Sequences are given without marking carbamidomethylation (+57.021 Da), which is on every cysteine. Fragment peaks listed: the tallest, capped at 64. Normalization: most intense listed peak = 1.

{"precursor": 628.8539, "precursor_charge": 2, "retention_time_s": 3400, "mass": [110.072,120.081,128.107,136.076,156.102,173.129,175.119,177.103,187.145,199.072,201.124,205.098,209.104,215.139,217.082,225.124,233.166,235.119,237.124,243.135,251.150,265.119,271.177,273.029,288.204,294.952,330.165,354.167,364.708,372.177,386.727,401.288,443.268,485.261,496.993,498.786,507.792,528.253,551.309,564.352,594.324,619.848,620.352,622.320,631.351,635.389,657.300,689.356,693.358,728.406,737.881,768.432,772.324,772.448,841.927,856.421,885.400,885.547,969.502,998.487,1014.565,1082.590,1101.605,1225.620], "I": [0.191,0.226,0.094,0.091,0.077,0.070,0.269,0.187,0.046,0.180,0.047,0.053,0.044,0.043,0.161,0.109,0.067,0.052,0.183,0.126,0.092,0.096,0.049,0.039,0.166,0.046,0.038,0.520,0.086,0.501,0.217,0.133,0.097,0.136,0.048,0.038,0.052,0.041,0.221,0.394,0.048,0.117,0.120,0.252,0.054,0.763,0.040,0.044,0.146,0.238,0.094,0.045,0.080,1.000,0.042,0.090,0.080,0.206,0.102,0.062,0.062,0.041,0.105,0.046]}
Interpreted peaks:
175.119: y1 +R
288.204: y2 +L
401.288: y3 +I
564.352: y4 +Y
635.389: y5 +A
772.448: y6 +H
386.727: y6++
443.268: y7++ +L
507.792: y8++ +E
1101.605: y9 +S
551.309: y9++
156.102: b1 +(ac)-L
243.135: b2 +S
372.177: b3 +E
485.261: b4 +L
622.320: b5 +H
693.358: b6 +A
856.421: b7 +Y
969.502: b8 +I
1082.590: b9 +L
271.177: y2-NH3
498.786: y8-H2O++
225.124: b2-H2O
354.167: b3-H2O
128.107: a1
215.139: a2
594.324: a5
619.848: prec-H2O++
199.072: internal SE-H2O
209.104: internal HA
217.082: internal SE
251.150: internal LH
330.165: internal SEL
110.072: Imm-H
136.076: Imm-Y
620.352: prec-H2O++ isotope
Peptide call: (ac)-LSELHAYILR
Chance of being right: 0.99
Elemental formula: C58H93N15O16
Explained intensity: 74%
Source protein: Hemoglobin subunit zeta (HBZ, P02008)
Measured neutral mass: 1255.693 Da

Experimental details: The biological material was derived from Homo sapiens. Digested with trypsin. The method of fragmentation was HCD.